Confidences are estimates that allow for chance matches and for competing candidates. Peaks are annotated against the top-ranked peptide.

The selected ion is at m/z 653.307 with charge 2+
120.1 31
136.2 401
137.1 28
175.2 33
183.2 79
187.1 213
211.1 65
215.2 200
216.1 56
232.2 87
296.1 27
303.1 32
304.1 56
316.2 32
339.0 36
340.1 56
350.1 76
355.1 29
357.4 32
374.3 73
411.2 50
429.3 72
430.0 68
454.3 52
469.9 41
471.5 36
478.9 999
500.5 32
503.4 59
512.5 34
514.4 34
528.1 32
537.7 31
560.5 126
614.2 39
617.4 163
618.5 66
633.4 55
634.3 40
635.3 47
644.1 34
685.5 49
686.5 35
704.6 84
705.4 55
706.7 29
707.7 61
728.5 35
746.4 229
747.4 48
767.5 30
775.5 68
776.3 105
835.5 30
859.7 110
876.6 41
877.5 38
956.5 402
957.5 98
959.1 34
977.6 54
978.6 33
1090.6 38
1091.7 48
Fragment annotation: [(175.2, "y1 +R"), (232.2, "y2 +G"), (303.1, "y3 +A"), (374.3, "y4 +A"), (503.4, "y5 +E"), (617.4, "y6 +N"), (746.4, "y7 +E"), (859.7, "y8 +L"), (956.5, "y9 +P"), (478.9, "y9^2+"), (187.1, "b2 +EG"), (350.1, "b3 +Y"), (215.2, "y2-NH3"), (728.5, "y7-H2O"), (429.3, "b4-H2O"), (775.5, "a7"), (560.5, "b5 or y10^2+"), (136.2, "Imm-Y"), (618.5, "y6 isotope"), (747.4, "y7 isotope"), (957.5, "y9 isotope")]
Top candidate: EGYPLENEAAGR, very high
Mods: none
Share of listed intensity explained: 65%
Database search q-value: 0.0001
Measured neutral mass: 1304.599 Da

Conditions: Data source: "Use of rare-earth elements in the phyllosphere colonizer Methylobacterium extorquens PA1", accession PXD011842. The specimen is from Methylorubrum extorquens PA1. The sample: strain: PA1; material: bacterial cells; setting: in planta (Arabidopsis thaliana phyllosphere). Protease for the digest: trypsin. Data were collected with HCD fragmentation on Orbitrap Fusion. Fragment m/z values are accurate only to about 0.5.